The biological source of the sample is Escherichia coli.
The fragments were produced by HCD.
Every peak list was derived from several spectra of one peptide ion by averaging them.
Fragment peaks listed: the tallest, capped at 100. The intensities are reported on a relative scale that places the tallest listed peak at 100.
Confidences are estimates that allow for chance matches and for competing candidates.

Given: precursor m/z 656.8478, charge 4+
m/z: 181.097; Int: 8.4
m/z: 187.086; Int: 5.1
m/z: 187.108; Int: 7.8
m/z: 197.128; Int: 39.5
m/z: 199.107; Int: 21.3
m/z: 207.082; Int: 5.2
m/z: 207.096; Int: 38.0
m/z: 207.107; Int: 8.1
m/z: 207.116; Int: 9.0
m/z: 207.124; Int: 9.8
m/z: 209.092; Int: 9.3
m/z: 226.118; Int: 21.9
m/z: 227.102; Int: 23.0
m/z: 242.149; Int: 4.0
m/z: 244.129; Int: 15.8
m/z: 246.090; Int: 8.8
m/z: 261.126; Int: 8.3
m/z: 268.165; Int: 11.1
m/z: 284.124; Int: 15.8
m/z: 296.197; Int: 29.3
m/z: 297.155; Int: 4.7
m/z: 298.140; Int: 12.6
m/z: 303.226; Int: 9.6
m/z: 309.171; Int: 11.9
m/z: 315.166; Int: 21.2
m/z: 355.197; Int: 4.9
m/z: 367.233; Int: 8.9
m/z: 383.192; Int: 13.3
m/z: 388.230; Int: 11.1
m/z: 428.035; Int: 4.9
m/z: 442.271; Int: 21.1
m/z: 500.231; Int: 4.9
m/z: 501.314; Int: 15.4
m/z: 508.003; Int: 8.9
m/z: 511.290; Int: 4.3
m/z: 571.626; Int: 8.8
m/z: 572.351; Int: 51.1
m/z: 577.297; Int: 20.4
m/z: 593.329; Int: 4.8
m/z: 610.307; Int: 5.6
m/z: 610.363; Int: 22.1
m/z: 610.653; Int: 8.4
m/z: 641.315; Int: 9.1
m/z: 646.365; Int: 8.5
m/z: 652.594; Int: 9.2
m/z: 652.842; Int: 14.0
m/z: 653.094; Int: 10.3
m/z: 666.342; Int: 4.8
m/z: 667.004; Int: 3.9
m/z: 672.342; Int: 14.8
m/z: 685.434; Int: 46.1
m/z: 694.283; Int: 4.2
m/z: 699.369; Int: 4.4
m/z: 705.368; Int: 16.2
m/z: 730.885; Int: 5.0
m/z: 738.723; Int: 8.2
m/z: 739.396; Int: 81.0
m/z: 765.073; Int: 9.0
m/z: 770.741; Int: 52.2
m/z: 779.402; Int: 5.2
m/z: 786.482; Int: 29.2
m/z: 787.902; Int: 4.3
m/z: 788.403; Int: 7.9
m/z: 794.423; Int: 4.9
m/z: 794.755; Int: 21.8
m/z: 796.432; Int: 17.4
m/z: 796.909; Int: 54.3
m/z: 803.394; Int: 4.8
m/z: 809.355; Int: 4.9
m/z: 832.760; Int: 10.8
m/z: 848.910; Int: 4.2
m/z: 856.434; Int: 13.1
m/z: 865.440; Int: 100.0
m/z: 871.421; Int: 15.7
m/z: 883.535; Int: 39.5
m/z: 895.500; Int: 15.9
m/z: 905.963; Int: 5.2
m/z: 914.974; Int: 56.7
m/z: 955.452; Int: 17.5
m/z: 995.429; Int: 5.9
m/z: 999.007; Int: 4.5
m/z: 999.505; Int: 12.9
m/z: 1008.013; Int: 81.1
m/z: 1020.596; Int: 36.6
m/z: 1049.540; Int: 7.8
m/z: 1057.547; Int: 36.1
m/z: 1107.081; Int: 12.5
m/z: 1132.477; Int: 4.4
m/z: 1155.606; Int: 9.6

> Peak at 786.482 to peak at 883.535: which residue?
Spacing 97.053 -> proline (P), residue mass 97.053.

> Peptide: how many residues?
It has 23 residues.

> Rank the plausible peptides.
KDAPVVWVHDGERDHPTIALVNR (99%)

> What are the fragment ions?
865.440 y_15++, 1008.013 y_17++, 739.396 y_13++, 914.974 y_16++, 796.909 y_14++, 770.741 y_20+++, 572.351 y_5, 685.434 y_6, 197.128 internal PV, 883.535 y_8, 1020.596 y_9, 1057.547 y_18++, 296.197 internal PVV, 786.482 y_7, 227.102 b_2-NH3, 226.118 b_2-H2O, 199.107 internal PT, 315.166 b_3, 442.271 y_8++, 577.297 y_15+++, 796.432 b_7, 705.368 y_18+++, 895.500 b_8, 244.129 b_2, 284.124 internal DAP, 871.421 b_15++, 501.314 y_4, 672.342 y_17+++, 652.842 precursor-NH3++++ 13C, 383.192 internal DAPV, 856.434 y_15-H2O++, 999.505 y_17-NH3++, 298.140 b_3-NH3, 1107.081 y_19++, 268.165 internal APV, 388.230 y_3, 832.760 y_22+++, 653.094 precursor-NH3++++ 13C2, 1155.606 y_20++, 652.594 precursor-NH3++++, 367.233 internal APVV, 646.365 y_11++, 181.097 internal PT-H2O, 788.403 y_14-NH3++, 779.402 b_21+++, 905.963 y_16-H2O++, 730.885 y_13-NH3++, 794.423 y_21+++, 593.329 b_6-NH3, 297.155 b_3-H2O, 999.007 y_17-H2O++, 511.290 b_5, 787.902 y_14-H2O++